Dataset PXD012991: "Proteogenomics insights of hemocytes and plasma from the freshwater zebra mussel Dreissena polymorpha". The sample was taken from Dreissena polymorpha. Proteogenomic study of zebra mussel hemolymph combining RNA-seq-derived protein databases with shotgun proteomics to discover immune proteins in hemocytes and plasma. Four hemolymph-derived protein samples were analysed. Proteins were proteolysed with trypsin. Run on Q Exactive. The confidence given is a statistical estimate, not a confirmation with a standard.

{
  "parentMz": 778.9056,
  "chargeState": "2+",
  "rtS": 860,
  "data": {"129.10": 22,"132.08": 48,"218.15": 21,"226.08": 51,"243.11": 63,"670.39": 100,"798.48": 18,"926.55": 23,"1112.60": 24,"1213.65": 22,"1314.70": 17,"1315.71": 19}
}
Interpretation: NQTTGEGAKPLNQAK [0.99]
Precursor mass error: +0.8 ppm | Matched intensity: 89% | Backbone bonds with an ion: 7 of 14 | From protein: RRM domain-containing protein (DPMN_105258, A0A9D4H975) | Protein's organism: Dreissena polymorpha | Order not fixed by the main ion series: N1-Q2, G5-E6, G7-A8, P10-Q13, A14-K15
Identified fragments:
m/z 129.10: y1-H2O+
m/z 218.15: y2+
m/z 226.08: b2-NH3+
m/z 243.11: b2+
m/z 670.39: y6+
m/z 798.48: y7+
m/z 926.55: y9+
m/z 1112.60: y11+
m/z 1213.65: y12+
m/z 1314.70: y13+
m/z 1315.71: y13+ iso1